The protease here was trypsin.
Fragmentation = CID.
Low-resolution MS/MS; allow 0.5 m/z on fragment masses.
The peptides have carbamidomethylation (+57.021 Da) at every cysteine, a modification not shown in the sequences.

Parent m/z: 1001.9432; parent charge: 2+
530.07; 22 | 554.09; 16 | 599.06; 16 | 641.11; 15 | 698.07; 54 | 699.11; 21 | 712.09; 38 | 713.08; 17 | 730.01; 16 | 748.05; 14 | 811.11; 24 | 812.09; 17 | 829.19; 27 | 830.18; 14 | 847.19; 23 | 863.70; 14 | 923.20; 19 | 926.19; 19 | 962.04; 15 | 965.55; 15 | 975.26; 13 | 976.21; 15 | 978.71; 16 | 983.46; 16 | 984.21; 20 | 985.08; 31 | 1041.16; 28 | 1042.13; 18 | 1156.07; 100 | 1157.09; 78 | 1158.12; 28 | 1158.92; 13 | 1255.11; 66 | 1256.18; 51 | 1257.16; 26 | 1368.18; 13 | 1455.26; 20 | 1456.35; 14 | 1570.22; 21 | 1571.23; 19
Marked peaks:
* 554.09 = y4
* 641.11 = y5 +S
* 698.07 = y6 +G
* 811.11 = y7 +L
* 926.19 = y8 +D
* 1041.16 = y9 +D
* 1156.07 = y10 +D
* 1255.11 = y11 +V
* 1455.26 = y13 +SL
* 863.70 = y16^2 +GVD
* 748.05 = b7
* 847.19 = b8 +V
* 530.07 = b5-H2O
* 730.01 = b7-H2O
* 829.19 = b8-H2O
* 699.11 = y6 isotope
* 830.18 = b8-H2O isotope
* 1042.13 = y9 isotope
* 1157.09 = y10 isotope
* 1256.18 = y11 isotope
* 1456.35 = y13 isotope
Candidate peptides:
* EFGVDSLVDDDLGSDYEK (confident)
Formula: C86H127N19O36 | Calculated mass: 2001.8691 Da | Mass error: +1.4 ppm | Intensity explained: 64% | Bond coverage: 10 of 17